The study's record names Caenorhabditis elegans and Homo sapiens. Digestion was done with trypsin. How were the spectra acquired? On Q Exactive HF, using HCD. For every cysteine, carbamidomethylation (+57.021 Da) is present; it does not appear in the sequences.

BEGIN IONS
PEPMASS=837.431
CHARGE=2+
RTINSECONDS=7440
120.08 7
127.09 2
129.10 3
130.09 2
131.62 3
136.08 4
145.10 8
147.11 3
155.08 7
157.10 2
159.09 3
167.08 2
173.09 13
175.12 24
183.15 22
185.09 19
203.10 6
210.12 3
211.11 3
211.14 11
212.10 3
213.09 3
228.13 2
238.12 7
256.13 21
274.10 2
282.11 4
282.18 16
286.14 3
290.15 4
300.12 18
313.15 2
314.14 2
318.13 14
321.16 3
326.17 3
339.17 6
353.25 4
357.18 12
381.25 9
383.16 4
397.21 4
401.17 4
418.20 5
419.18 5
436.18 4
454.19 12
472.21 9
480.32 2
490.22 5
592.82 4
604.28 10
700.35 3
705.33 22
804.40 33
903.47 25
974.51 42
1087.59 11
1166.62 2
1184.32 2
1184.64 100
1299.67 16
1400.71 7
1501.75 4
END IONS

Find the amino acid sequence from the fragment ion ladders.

The precursor m/z of 837.431 at charge 2+ translates to a neutral mass of 1672.847 Da.

In the y series, reading runs from the C-terminus and begins at water plus a proton (19.018):
y1 175.12: +156.10 = R
y2 290.15: +115.03 = D
y3 418.20: +128.05 = Q
y4 604.28: +186.08 = W
y5 705.33: +101.05 = T
y6 804.40: +99.07 = V
y7 903.47: +99.07 = V
y8 974.51: +71.04 = A
y9 1087.59: +113.08 = L/I
y10 1184.64: +97.05 = P
y11 1299.67: +115.03 = D
y12 1400.71: +101.04 = T
y13 1501.75: +101.04 = T
Last y ion to MH+: 172.10 = possibly A + T

b ladder from the N-terminus, baseline proton = 1.007:
b2 173.09: +172.08 = possibly A + T
b 490.22: +317.13 = possibly M + W
b 700.35: +210.13 = possibly L/I + P

From these steps alone: <172.08>TTDPLAVVTWQDR. Each L may be isoleucine.

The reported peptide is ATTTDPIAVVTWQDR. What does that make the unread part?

AT accounts for the 172.08 gap (calc. 172.085).
Total: 1672.842 Da calculated, 1672.847 Da from the precursor.

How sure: 99%
Labelled peaks:
1184.64	y10
974.51	y8
804.40	y6
903.47	y7
175.12	y1
705.33	y5
183.15	internal-PI-CO
256.13	b3-H2O
185.09	internal-DP-CO
300.12	internal-TTD-H2O
1299.67	y11
282.18	internal-PIA
318.13	internal-TTD
173.09	b2
357.18	b4-H2O
211.14	internal-PI
1087.59	y9
604.28	y4
381.25	internal-PIAV
472.21	b5-H2O
145.10	a2
155.08	b2-H2O
1400.71	y12
203.10	internal-TT
418.20	y3
419.18	internal-TTTD
490.22	b5
401.17	y3-NH3
592.82	y10^2
290.15	y2
397.21	internal-DPIA
1501.75	y13
159.09	Imm-W
700.35	b7
326.17	internal-DPI
213.09	internal-DP
480.32	internal-PIAVV
314.14	internal-TDP